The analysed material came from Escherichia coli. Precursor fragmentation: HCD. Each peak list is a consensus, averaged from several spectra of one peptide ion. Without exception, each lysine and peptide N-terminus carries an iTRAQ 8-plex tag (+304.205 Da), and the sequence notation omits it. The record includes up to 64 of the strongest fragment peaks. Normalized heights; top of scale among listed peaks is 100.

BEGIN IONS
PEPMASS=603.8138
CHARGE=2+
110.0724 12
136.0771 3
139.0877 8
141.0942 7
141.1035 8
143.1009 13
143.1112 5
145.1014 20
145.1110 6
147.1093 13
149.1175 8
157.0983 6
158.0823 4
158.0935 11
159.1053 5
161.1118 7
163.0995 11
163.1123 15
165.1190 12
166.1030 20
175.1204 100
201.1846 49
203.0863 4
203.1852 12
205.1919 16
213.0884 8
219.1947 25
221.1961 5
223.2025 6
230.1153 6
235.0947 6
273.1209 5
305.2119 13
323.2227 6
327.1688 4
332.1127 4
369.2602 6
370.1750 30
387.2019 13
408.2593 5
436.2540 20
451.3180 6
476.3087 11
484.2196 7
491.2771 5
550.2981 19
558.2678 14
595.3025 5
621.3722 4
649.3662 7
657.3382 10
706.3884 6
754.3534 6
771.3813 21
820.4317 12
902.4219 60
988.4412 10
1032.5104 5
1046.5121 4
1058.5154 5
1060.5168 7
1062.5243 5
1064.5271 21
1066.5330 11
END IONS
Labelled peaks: y1 (175.12) | y3 (387.20) | y5 (558.27) | y6 (657.34) | y7 (771.38) | b1 (436.25) | b2 (550.30) | b3 (649.37) | b4 (706.39) | b5 (820.43) | b7 (1032.51) | y1-17 (158.09) | y2-17 (273.12) | y3-17 (370.18) | y4-17 (484.22) | y7-17 (754.35) | a1 (408.26) | a3 (621.37) | precursor-17^2+ (595.30) | whole tag (305.21)
Putative IDs:
- MNVGNPDR - 0.99
Modified residues: only the fixed ones | Elemental formula: C42[13C]7H83N16[15N]O16S | Calculated mass: 1205.6130 Da | Matched intensity: 39% | From protein: Phosphoenolpyruvate synthase (ppsA, P23538) | Location: 488-495